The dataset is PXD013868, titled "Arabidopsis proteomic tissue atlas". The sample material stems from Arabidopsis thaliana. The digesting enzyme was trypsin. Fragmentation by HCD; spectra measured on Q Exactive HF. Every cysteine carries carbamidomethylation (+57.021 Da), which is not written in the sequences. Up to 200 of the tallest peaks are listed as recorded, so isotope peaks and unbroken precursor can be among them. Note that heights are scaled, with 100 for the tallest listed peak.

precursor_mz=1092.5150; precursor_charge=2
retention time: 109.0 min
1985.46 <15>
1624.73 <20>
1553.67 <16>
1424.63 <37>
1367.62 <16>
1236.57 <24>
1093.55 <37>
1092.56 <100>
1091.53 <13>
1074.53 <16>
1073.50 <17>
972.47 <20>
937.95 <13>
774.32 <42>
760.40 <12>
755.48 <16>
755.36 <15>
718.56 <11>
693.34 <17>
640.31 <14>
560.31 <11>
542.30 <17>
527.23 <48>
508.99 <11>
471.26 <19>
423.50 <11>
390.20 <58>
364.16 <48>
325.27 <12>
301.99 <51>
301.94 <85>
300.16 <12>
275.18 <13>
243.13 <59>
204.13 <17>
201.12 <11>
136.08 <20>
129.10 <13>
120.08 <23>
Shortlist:
  ELFVAAEGMYTGQFLYCGK: near certain, 99%
Chemical formula: C100H146N22O29S2; Theoretical neutral mass: 2183.0067 Da; Bonds covered: 13 of 18; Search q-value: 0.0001
Ions assigned:
b2	243.13
b3	390.20
y4	527.23
y3	364.16
y12	1424.63
y10	1236.57
immonium F	120.08
y8	972.47
y14	1624.73
immonium Y	136.08
b4-H2O	471.26
y9	1073.50
y2	204.13
b5-H2O	542.30
y13	1553.67
y11	1367.62
y5	640.31
y1-H2O	129.10
b7	760.40
b5	560.31